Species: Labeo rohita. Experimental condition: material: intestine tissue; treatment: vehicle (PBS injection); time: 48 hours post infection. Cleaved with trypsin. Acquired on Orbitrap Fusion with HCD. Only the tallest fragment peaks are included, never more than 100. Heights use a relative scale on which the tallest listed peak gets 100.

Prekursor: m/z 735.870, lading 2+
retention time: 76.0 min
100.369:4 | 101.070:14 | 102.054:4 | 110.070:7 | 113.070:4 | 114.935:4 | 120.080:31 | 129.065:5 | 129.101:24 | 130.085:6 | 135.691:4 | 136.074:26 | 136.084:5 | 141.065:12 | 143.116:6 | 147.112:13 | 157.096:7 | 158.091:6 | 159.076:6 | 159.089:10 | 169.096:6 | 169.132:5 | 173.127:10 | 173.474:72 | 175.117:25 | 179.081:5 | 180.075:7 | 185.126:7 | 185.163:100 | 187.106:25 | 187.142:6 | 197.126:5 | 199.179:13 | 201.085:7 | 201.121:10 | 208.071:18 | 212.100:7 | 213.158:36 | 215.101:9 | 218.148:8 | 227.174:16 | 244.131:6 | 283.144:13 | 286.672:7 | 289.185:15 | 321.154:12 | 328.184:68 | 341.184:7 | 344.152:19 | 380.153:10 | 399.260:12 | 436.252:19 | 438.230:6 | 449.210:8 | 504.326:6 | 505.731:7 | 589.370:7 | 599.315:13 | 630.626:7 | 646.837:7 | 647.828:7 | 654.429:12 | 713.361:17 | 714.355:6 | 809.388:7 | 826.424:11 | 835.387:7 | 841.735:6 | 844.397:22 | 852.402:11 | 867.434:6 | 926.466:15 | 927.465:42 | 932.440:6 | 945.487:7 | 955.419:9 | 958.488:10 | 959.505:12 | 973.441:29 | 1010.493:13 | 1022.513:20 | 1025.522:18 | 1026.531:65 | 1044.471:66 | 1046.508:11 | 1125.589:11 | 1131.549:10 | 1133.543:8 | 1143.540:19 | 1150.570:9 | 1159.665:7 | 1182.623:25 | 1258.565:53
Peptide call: LVDVAEMNYFAAK, very high, 99%
Chemical formula: C67H103N15O20S; Calculated monoisotopic mass: 1469.7225 Da; Explained intensity: 41%; Cleavages seen: 11 of 12; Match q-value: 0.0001; Stretches of unproven order: L1-V2
Fragment ions: 102.054 imm. E; 120.080 imm. F; 129.101 y1-H2O; 130.085 y1-NH3; 136.074 imm. Y; 147.112 y1; 185.163 a2; 201.121 y2-NH3; 213.158 b2; 218.148 y2; 289.185 y3; 328.184 b3; 436.252 y4; 599.315 y5; 713.361 y6; 844.397 y7; 955.419 y8-H2O; 973.441 y8; 1044.471 y9; 1143.540 y10; 1258.565 y11